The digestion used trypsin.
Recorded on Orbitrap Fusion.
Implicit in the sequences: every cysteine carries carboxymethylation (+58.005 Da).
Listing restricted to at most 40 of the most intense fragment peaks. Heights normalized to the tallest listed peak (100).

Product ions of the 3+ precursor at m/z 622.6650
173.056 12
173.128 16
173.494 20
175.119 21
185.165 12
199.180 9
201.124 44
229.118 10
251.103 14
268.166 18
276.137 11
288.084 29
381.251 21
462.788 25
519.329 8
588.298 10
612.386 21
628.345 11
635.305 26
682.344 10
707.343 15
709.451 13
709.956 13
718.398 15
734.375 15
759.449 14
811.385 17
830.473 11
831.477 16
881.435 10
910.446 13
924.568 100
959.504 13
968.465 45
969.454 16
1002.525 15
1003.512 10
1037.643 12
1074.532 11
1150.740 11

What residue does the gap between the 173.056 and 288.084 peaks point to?
The step is 115.028; aspartate (D) has residue mass 115.027 and matches it.

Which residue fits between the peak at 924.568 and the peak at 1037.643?
The residue mass of leucine or isoleucine (L/I) is 113.084, which matches the gap of 113.075.

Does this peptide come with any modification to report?
No, there is none to report.

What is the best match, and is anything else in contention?
DGDCPAVLIPSKPLVQR (confidence 99%)

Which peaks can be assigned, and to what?
mz,ion
924.568,y8
288.084,b3
462.788,y8(2+)
612.386,y5
381.251,internal-PAVL
175.119,y1
268.166,internal-PAV
709.956,y13(2+) iso1
709.451,y13(2+)
173.056,b2
1037.643,y9
1150.740,y10
519.329,y9(2+)

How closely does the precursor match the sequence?
The calculated m/z is 622.6645, so the error is +0.8 ppm.

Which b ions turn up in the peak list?
b2 and b3.

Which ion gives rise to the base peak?
The ion y8 accounts for m/z 924.568: the last 8 residues (PSKPLVQR), charge 1+.

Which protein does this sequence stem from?
Choline transporter-like protein 2 (SLC44A2, F1S584), residues 155 to 171; number of other genes with the same peptide: 1.